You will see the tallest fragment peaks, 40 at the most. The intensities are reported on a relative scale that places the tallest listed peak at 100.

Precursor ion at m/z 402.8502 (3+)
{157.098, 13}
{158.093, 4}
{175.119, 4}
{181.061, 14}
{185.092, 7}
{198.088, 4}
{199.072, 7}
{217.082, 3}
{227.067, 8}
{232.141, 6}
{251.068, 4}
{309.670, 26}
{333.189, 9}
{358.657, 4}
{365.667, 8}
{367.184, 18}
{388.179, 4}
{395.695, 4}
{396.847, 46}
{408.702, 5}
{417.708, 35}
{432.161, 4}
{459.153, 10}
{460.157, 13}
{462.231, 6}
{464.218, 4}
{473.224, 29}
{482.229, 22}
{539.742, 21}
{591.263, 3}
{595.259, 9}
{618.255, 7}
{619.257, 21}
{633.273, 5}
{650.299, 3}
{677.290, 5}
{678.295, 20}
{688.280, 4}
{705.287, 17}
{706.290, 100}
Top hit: QDETDRETGR
Match confidence: 0.99
PTMs: none
Formula: C45H75N17O22
Calculated monoisotopic mass: 1205.5273 Da
Mass error: +1.3 ppm
Share of listed intensity explained: 46%
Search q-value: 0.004
Observed mass: 1205.529 Da
Order taken from the database: none
Interpreted peaks:
{157.098, 13} = ?
{158.093, 4} = y(1)-NH3
{175.119, 4} = y(1)
{181.061, 14} = ?
{185.092, 7} = ?
{198.088, 4} = ?
{199.072, 7} = int TD-H2O
{217.082, 3} = int TD
{227.067, 8} = b(2)-NH3
{232.141, 6} = y(2)
{251.068, 4} = ?
{309.670, 26} = y(5)^2
{333.189, 9} = y(3)
{358.657, 4} = ?
{365.667, 8} = ?
{367.184, 18} = y(6)^2
{388.179, 4} = ?
{395.695, 4} = ?
{396.847, 46} = p-H2O^3
{408.702, 5} = y(7)-H2O^2
{417.708, 35} = y(7)^2
{432.161, 4} = ?
{459.153, 10} = ?
{460.157, 13} = ?
{462.231, 6} = y(4)
{464.218, 4} = ?
{473.224, 29} = y(8)-H2O^2
{482.229, 22} = y(8)^2
{539.742, 21} = y(9)^2
{591.263, 3} = ?
{595.259, 9} = ?
{618.255, 7} = ?
{619.257, 21} = ?
{633.273, 5} = ?
{650.299, 3} = ?
{677.290, 5} = ?
{678.295, 20} = ?
{688.280, 4} = ?
{705.287, 17} = ?
{706.290, 100} = ?

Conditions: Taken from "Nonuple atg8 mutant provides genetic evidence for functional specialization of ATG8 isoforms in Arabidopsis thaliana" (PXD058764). Sample organism: Arabidopsis thaliana. Experimental condition: strain: Col-0; material: seedlings, 7-day-old; extract: streptavidin pull-down of biotinylated proteins, on-bead trypsin digest. The digesting enzyme was trypsin. Fragmentation was carried out by HCD, with Orbitrap Exploris 480 as the instrument.